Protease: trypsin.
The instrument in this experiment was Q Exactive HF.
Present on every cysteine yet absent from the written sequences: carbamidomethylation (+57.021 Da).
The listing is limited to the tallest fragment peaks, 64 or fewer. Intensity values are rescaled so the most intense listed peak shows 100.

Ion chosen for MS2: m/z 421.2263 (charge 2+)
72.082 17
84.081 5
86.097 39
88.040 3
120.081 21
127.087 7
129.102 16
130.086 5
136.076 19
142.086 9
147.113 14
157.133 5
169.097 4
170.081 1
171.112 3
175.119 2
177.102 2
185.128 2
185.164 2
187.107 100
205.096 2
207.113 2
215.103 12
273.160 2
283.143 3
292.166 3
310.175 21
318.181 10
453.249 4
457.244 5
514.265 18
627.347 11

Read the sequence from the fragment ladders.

The precursor at m/z 421.2263, charge 2+, has a neutral mass of 840.438 Da.

In the y series, reading runs from the C-terminus and begins at water plus a proton (19.018):
y1 147.113: +128.095 = K
y2 310.175: +163.062 = Y
y3 457.244: +147.069 = F
y4 514.265: +57.021 = G
y5 627.347: +113.082 = L/I
Difference between MH+ and the last y ion: 214.10 = possibly D + V

So far the sequence reads [gap 214.10]LGFYK, with masses in place of the unread parts. L = Leu or Ile.

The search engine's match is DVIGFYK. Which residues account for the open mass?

Gap 214.10 -> DV (214.095)
Its calculated mass is 840.438 Da, and the precursor gives 840.438.

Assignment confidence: near certain
Marked peaks: 187.107 a2 | 86.097 imm L/I | 120.081 imm F | 310.175 y2 | 136.076 imm Y | 514.265 y4 | 72.082 imm V | 129.102 y1-H2O | 147.113 y1 | 215.103 b2 | 627.347 y5 | 318.181 internal IGF | 457.244 y3 | 84.081 imm K-NH3 | 130.086 y1-NH3 | 292.166 y2-H2O | 88.040 a1 | 171.112 internal IG | 177.102 internal GF-CO | 205.096 internal GF